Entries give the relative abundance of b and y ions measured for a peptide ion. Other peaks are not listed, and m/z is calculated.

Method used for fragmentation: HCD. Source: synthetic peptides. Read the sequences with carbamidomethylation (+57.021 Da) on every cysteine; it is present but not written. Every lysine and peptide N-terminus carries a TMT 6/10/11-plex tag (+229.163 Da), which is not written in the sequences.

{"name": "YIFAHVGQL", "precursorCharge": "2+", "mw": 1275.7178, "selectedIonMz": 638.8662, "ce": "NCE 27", "x": [260.1605,317.1819,393.2336,416.2504,431.2447,480.7789,506.3176,509.2896,553.3093,573.3189,624.3464,653.3860,724.4232,771.4148,861.4821,960.5505,1017.5719], "intensity": [8,7,4,13,100,50,5,34,7,72,3,8,31,1,22,5,4], "label": ["y2","y3","b1","y4","b5^2+","b6^2+","b2","b7^2+","y5","b8^2+","y6","b3","b4","y7","b5","b6","b7"]}

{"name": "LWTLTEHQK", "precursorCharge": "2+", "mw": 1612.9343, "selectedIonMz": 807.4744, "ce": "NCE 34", "x": [343.2543,376.2757,504.3343,529.3336,630.3813,636.3509,641.3932,743.4653,770.4358,844.5130,871.4835,973.5556,984.5676,1085.6152,1110.6145,1238.6731,1271.6946], "intensity": [100,69,43,29,39,22,65,29,26,23,52,43,30,42,16,16,55], "label": ["b1","y1","y2","b2","b3","y8^2+","y3","b4","y4","b5","y5","b6","y6","y7","b7","b8","y8"]}

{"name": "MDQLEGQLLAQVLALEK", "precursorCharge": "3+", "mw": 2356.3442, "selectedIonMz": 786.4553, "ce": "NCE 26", "x": [376.2757,451.2996,476.2376,505.3183,604.2962,618.4024,689.4395,717.3802,802.5236,846.4229,901.5920,903.4443,1029.6505,1031.5029,1100.6876,1144.5870,1213.7717,1257.6710,1328.7081,1456.7667], "intensity": [64,2,1,100,4,85,85,11,79,13,16,2,13,30,9,25,2,15,18,4], "label": ["y1","y6^2+","b2","y2","b3","y3","y4","b4","y5","b5","y6","b6","y7","b7","y8","b8","y9","b9","b10","b11"]}

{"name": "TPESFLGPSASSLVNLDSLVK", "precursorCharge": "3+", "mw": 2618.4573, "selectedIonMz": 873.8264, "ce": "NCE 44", "x": [331.2179,376.2757,475.3441,557.3132,588.4282,644.3453,675.4603,790.4872,791.4137,858.4907,903.5712,904.4977,961.5192,1017.6142,1116.6826,1145.6040,1216.6411,1303.6731], "intensity": [43,100,50,17,13,45,30,21,77,4,8,71,66,12,2,5,4,2], "label": ["b1","y1","y2","b3","y3","b4","y4","y5","b5","y15^2+","y6","b6","b7","y7","y8","b9","b10","b11"]}